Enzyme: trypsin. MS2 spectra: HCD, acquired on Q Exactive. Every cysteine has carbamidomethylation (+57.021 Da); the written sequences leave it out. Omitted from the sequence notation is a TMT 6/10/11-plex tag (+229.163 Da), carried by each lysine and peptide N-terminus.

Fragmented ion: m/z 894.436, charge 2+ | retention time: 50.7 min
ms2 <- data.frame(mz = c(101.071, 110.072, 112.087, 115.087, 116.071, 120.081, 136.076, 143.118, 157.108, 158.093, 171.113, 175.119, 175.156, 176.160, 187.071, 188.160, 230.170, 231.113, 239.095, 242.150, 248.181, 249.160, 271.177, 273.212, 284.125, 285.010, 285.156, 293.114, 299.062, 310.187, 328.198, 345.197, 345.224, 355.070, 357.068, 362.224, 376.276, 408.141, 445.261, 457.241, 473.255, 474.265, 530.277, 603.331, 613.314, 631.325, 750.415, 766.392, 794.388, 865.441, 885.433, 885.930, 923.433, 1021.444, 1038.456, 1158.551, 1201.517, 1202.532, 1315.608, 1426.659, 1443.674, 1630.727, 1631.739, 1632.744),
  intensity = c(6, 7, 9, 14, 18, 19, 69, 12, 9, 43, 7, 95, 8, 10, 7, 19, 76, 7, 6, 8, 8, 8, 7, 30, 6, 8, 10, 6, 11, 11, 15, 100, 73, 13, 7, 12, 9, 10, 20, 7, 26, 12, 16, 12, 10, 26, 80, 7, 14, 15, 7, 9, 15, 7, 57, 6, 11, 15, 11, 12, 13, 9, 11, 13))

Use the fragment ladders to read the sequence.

The precursor ion (m/z 894.436, charge 2+) has a neutral mass of 1786.857 Da.

y-ion ladder, read starting at the C-terminus, from H2O plus a proton (19.018):
y1 175.119: +156.101 = R
y3 345.224: +170.105 = perhaps A + V, or G + L/I (order unknown)
y4 474.265: +129.041 = E
y6 750.415: +276.150 = perhaps L/I + Y (order unknown)
y7 865.441: +115.026 = D
y? 1315.608: +450.167 = a stretch of undetermined residues
Delta mass, final y ion to intact peptide (MH+): 472.26 = perhaps D + Q, or E + N, or G + W, after taking off the terminal +229.16 (order unknown)

b ions: N-terminus first, starting mass one proton (1.007):
b1 345.197: +344.190 = D with the terminal +229.16
b2 473.255: +128.058 = Q
b3 530.277: +57.022 = G
b4 631.325: +101.048 = T
b5 794.388: +163.063 = Y
b6 923.433: +129.045 = E
b7 1038.456: +115.023 = D
b8 1201.517: +163.061 = Y

From b 1201.517, y 474.265 and the neutral mass: 113.09 = L/I

From these steps alone: DQGTYEDYLE[170.105]R. Any L could be I.

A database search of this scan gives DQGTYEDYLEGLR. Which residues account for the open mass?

170.105 Da is GL, whose residues add up to 170.106.
Total: 1786.858 Da calculated, 1786.857 Da from the precursor.

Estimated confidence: almost certain
Ions assigned:
175.119	y1
345.224	y3
474.265	y4
750.415	y6
865.441	y7
1315.608	y11
345.197	b1
473.255	b2
530.277	b3
631.325	b4
794.388	b5
923.433	b6
1038.456	b7
1201.517	b8
157.108	y1-H2O
158.093	y1-NH3
271.177	y2-NH3
328.198	y3-NH3
457.241	y4-NH3
1426.659	y12-NH3
613.314	b4-H2O
445.261	a2
603.331	a4
766.392	a5
885.433	precursor-H2O++
885.930	precursor-NH3++
143.118	int. GL-CO
171.113	int. GL
187.071	int. EG
293.114	int. YE
408.141	int. YED
101.071	immonium Q
112.087	immonium R-NH3
136.076	immonium Y
230.170	tag ion